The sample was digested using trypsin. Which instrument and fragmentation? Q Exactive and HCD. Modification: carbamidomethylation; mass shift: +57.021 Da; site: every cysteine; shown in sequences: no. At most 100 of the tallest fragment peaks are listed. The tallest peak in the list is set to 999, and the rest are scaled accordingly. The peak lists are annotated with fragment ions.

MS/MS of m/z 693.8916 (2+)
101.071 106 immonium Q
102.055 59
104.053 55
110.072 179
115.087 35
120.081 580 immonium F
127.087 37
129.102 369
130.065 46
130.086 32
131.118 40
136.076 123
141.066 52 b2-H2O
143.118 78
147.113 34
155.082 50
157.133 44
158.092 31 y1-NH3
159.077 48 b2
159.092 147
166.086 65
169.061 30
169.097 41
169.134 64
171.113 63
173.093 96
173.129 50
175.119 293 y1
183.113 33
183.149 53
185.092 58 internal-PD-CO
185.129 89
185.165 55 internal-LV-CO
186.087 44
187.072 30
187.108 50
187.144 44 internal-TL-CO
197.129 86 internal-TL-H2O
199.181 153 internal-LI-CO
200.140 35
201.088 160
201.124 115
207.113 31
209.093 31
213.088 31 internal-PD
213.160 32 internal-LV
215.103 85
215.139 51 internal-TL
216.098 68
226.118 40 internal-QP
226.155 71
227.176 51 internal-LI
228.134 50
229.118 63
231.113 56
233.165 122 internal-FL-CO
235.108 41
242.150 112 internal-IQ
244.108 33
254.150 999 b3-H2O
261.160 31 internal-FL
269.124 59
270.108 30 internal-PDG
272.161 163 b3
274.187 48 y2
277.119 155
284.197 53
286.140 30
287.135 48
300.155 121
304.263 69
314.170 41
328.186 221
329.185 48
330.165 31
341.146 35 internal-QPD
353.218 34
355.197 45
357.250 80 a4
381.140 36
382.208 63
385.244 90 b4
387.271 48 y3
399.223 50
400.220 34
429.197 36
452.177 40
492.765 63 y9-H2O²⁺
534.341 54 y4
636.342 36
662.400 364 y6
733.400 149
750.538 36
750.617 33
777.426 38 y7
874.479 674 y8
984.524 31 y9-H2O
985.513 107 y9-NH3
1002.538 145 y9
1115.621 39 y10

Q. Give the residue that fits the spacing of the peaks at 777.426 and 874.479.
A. Delta = 97.053; match: proline (P) (residue mass 97.053).

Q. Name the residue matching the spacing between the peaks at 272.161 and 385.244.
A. A residue mass of 113.084, that of leucine or isoleucine (L/I), matches the observed gap of 113.083.

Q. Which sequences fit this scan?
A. GTLIQPDGAFLVR, 99%